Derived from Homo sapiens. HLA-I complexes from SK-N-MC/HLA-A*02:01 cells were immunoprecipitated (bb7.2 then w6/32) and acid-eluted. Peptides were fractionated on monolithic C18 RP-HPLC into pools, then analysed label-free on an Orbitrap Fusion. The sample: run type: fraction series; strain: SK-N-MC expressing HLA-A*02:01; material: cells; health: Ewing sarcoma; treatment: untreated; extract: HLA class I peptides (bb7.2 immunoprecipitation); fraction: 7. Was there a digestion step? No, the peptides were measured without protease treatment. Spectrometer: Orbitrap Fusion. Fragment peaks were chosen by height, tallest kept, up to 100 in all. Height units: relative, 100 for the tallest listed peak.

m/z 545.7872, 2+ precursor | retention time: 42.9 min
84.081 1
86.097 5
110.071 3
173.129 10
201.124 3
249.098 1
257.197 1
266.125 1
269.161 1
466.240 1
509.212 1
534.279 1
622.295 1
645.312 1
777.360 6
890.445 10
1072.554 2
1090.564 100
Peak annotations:
269.161 y2
534.279 y4
777.360 y6
890.445 y7
201.124 b2
645.312 y5-NH3
173.129 a2
1090.564 parent
509.212 int(DQHQ)
86.097 imm L/I
110.071 imm H
Putative peptide: SLLDQHQHL (confidence 99%)
Modified residues: none
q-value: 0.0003
Species: Homo sapiens
Measured neutral mass: 1089.560 Da
Residues whose order the peaks leave open: S1-L2, D4-Q5, H6-Q7, H8-L9